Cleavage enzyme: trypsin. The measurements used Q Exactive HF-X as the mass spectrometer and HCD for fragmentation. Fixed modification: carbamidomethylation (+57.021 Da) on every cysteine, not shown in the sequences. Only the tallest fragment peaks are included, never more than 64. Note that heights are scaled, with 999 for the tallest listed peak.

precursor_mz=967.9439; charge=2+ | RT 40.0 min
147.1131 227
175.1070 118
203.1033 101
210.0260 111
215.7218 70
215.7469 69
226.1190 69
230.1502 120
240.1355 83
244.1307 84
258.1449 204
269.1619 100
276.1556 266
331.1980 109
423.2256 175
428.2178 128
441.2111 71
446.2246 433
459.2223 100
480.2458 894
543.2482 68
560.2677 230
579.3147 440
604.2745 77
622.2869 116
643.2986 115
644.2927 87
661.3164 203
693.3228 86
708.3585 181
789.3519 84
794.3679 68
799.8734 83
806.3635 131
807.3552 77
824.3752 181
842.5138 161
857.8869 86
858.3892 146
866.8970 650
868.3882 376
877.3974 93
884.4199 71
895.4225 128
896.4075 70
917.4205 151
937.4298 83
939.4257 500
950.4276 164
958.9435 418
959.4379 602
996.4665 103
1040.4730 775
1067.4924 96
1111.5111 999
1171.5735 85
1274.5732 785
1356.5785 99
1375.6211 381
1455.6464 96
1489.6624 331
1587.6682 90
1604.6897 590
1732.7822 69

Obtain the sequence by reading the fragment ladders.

Neutral mass 1933.873 Da (precursor m/z 967.9439, 2+).

Stepping through the y ions from the C-terminus, beginning from water plus a proton (19.018):
y1 147.1131: +128.0953 = K
y2 276.1556: +129.0425 = E
y3 423.2256: +147.0700 = F
y4 480.2458: +57.0202 = G
y5 579.3147: +99.0689 = V
y6 708.3585: +129.0438 = E
y7 868.3882: +160.0297 = C(+57.02)
y8 939.4257: +71.0375 = A
y9 1040.4730: +101.0473 = T
y10 1111.5111: +71.0381 = A
y11 1274.5732: +163.0621 = Y
y12 1375.6211: +101.0479 = T
y13 1489.6624: +114.0413 = N
y14 1604.6897: +115.0273 = D
y15 1732.7822: +128.0925 = K
Step from the last y ion to MH+: 202.10 = perhaps T + T

Starting from a proton (1.007), the b series reads from the N-terminus:
b2 203.1033: +202.0960 = possibly A + M, or T + T
b3 331.1980: +128.0947 = K
b4 446.2246: +115.0266 = D
b5 560.2677: +114.0431 = N
b6 661.3164: +101.0487 = T
b7 824.3752: +163.0588 = Y
b8 895.4225: +71.0473 = A
b9 996.4665: +101.0440 = T
b10 1067.4924: +71.0259 = A
b12 1356.5785: +289.0861 = possibly C(+57.02) + E
b13 1455.6464: +99.0679 = V

Result: <gap 202.0960>KDNTYATACEVGFEK, incomplete where a mass is shown.

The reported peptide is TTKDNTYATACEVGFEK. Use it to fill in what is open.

Gap 202.0960 -> TT (202.095)
Total: 1933.873 Da calculated, 1933.873 Da from the precursor.

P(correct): 0.99
Explained peaks:
y10	1111.51
y4	480.25
y11	1274.57
y9	1040.47
y15 2+	866.90
parent-NH3 2+	959.44
y14	1604.69
y8	939.43
y5	579.31
b4	446.22
parent-H2O 2+	958.94
y12	1375.62
y7	868.39
y13	1489.66
y2	276.16
b5	560.27
y1	147.11
y2-H2O	258.14
b6	661.32
b7	824.38
y6	708.36
y3	423.23
y16 2+	917.42
y15-NH3 2+	858.39
b7-H2O	806.36
b8	895.42
b4-H2O	428.22
internal-TK	230.15
a2	175.11
b3	331.20
b9	996.47
b2	203.10
internal-TKDN	459.22
b12	1356.58
b13	1455.65
b10	1067.49
y14-NH3	1587.67
b6-NH3	644.29
y15-H2O 2+	857.89
internal-KD	244.13
b7-NH3	807.36
y15	1732.78